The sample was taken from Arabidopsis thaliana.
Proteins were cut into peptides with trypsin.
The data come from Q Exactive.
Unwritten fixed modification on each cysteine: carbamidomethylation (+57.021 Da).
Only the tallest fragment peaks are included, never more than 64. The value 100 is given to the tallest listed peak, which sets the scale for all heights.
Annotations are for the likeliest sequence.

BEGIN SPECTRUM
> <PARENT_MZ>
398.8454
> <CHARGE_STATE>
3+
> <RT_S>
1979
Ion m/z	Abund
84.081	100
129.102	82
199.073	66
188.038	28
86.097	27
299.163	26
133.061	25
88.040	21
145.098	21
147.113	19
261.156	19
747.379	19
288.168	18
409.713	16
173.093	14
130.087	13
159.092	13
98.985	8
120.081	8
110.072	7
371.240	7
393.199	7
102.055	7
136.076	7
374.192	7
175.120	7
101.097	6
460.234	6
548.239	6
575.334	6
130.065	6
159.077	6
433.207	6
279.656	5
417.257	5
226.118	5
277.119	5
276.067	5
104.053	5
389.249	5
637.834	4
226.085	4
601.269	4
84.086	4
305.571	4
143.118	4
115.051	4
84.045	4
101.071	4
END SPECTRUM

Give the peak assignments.
imm. K-NH3 (84.081); a1 (88.040); y1-H2O (129.102); y1-NH3 (130.087); y1 (147.113); imm. W (159.092); y2 (261.156); b2 (276.067); y4-NH3 2+ (279.656); y4 2+ (288.168); y3-H2O (371.240); y6 2+ (374.192); y3 (389.249); y7 2+ (409.713); y8 2+ (460.234); y4 (575.334); y6 (747.379)

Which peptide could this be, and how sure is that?
1. DCTAGDWKNK (firm, 99%)